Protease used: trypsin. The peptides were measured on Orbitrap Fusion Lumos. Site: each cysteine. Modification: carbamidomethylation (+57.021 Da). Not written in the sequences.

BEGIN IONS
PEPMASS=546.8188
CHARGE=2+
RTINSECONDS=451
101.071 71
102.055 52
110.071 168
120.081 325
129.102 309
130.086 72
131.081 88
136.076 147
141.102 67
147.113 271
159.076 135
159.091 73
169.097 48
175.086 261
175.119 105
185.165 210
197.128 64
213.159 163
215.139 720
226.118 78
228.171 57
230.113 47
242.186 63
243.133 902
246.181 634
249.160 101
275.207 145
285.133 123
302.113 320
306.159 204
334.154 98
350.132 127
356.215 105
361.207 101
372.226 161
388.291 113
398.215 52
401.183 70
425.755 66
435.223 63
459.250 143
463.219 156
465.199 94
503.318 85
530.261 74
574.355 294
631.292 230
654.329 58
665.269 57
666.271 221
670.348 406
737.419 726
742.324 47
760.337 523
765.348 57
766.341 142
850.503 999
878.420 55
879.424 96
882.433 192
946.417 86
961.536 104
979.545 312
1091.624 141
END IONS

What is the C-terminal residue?
The residue is lysine (K).

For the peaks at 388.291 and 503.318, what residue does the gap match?
That is a gap of 115.027, so it matches aspartate (D) (residue mass 115.027).

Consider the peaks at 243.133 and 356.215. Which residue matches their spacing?
That is a gap of 113.082, so it matches leucine or isoleucine (L/I) (residue mass 113.084).

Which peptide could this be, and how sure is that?
* LEIYADLKK (confidence 0.99)

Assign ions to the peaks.
immonium E (102.055), y1-H2O (129.102), y1-NH3 (130.086), immonium Y (136.076), y1 (147.113), a2 (215.139), internal LK (242.186), b2 (243.133), y2 (275.207), internal YAD (350.132), b3 (356.215), y3 (388.291), y7++ (425.755), internal IYAD (463.219), y4 (503.318), y5 (574.355), y6 (737.419), y7 (850.503), y8-H2O (961.536), y8 (979.545)